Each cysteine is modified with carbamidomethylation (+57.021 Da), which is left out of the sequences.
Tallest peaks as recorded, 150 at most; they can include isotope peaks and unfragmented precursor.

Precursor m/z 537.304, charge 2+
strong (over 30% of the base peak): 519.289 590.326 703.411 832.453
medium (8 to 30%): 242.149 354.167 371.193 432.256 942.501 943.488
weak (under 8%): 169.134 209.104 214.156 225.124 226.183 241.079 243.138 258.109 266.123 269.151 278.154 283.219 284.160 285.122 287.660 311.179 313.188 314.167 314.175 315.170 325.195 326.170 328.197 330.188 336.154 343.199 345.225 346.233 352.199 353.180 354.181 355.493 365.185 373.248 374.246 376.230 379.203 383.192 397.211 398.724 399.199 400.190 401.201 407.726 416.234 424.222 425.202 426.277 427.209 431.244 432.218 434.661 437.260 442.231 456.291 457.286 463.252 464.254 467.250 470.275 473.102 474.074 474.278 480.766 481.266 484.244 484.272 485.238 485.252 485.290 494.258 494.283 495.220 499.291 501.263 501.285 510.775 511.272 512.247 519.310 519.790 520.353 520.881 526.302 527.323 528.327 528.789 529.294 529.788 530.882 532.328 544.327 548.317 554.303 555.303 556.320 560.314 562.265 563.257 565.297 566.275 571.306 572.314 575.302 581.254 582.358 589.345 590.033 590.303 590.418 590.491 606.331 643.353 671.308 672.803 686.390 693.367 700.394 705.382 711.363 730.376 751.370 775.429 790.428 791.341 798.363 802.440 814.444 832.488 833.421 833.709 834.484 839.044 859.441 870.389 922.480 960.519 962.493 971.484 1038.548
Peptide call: LQELASSLGR (near certain)
Mods: none
Theoretical neutral mass: 1072.5877 Da
Matched intensity: 78%
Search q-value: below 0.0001
Order not shown by the fragments: L8-R10
Marked peaks: a_2 214.156 | b_2-NH3 225.124 | b_2 242.149 | internal QE 258.109 | y_3-NH3 328.197 | a_3 343.199 | y_3 345.225 | b_3-H2O 353.180 | b_3-NH3 354.167 | b_3 371.193 | internal ELAS 401.201 | y_8-H2O^2+ 407.726 | y_4 432.256 | internal QELA 442.231 | b_4-NH3 467.250 | b_4 484.272 | y_5 519.289 | prec-NH3^2+ 528.789 | y_6-H2O 572.314 | y_6 590.326 | y_7-NH3 686.390 | y_7 703.411 | b_7-H2O 711.363 | y_8-H2O 814.444 | y_8 832.453 | y_9-H2O 942.501 | y_9-NH3 943.488 | y_9 960.519

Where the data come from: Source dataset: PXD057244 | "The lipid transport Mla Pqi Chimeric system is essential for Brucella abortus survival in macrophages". Sample from Brucella abortus. The digest was prepared with trypsin. Data were collected on timsTOF Pro.